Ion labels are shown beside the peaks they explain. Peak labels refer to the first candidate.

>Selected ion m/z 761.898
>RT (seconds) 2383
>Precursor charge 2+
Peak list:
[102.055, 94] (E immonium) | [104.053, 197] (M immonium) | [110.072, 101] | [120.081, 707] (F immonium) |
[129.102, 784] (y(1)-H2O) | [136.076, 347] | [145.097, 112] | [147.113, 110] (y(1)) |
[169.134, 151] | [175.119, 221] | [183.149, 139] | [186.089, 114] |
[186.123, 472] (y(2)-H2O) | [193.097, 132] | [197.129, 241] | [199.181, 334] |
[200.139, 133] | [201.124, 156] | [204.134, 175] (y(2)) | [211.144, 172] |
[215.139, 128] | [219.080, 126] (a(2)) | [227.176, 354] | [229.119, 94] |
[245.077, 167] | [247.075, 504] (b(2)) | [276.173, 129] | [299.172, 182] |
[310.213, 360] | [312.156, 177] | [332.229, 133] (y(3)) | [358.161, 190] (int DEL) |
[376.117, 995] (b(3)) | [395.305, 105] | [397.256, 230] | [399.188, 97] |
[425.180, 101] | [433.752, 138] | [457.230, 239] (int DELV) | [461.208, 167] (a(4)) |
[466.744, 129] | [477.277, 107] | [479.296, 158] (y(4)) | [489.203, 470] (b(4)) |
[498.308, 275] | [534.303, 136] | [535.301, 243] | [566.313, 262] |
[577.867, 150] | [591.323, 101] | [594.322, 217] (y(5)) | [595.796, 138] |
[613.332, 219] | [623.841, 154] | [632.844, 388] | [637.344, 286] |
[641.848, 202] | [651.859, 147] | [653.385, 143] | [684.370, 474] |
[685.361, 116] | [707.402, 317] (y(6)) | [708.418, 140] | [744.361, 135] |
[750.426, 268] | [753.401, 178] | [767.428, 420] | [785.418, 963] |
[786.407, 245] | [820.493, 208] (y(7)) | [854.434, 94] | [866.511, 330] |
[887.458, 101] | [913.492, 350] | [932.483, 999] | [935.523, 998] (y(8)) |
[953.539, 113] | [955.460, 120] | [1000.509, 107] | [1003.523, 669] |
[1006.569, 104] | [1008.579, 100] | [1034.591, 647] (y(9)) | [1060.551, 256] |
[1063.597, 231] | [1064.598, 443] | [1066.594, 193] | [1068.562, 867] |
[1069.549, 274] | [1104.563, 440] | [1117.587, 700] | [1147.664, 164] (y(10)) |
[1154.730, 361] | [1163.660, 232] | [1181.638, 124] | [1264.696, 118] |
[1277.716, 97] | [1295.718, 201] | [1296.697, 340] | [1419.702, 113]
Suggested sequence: MDELVDILDFKGK (0.99)
Chemical formula: C68H111N15O22S
Intensity explained: 30%
Taxon: Cellulophaga lytica
Neutral mass: 1521.781 Da
Order not shown by the fragments: M1-D2

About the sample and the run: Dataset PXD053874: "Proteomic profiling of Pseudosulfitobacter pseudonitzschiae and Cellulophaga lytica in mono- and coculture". Organisms in this study: Cellulophaga lytica and Pseudosulfitobacter pseudonitzschiae. Sample conditions: material: cells from agar colonies; medium: RMAR agar (1.2% agar). For digestion, trypsin was used. Acquisition: HCD on Orbitrap Exploris 480.